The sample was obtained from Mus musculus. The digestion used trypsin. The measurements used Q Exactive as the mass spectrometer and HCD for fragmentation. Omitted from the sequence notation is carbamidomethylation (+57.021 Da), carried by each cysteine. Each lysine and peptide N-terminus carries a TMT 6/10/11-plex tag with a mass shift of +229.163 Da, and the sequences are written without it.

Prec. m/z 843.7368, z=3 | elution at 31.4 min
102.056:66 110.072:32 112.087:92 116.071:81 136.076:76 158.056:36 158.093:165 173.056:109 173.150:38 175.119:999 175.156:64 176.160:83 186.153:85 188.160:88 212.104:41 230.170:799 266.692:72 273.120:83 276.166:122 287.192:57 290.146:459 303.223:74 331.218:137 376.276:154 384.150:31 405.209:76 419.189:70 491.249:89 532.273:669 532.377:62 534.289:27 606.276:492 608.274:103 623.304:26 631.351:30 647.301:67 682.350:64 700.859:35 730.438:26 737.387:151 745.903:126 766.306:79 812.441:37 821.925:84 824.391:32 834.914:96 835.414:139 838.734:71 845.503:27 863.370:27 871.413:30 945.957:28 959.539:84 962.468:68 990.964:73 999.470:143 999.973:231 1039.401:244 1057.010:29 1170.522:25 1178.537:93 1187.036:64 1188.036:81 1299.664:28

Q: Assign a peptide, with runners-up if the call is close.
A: TCDCGTDQTSGKLDIEDR (0.99)

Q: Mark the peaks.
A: 175.119 [y1]; 230.170 [intact tag]; 532.273 [y4]; 606.276 [b3]; 290.146 [y2]; 1039.401 [b7]; 999.973 [b14^2+i]; 158.093 [y1-NH3]; 737.387 [y11-NH3^2]; 999.470 [b14^2]; 331.218 [b1]; 745.903 [y11^2]; 112.087 [R-NH3 immonium]; 491.249 [b2]; 273.120 [y2-NH3]; 766.306 [b4]; 303.223 [a1]; 990.964 [b14-NH3^2]; 419.189 [y3]; 962.468 [y15^2]; 647.301 [y5]; 102.056 [E immonium]; 631.351 [y9^2]

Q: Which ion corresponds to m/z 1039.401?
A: What appears at m/z 1039.401 is b7, namely the first 7 residues (TCDCGTD), charge 1+.

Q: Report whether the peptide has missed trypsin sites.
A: Missed cleavage count: 1; located after K12.

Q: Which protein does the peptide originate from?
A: Titin (Ttn, A2ASS6), residues 13877 to 13894.

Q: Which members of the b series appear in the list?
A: b1, b2, b3, b4, b7 and b14.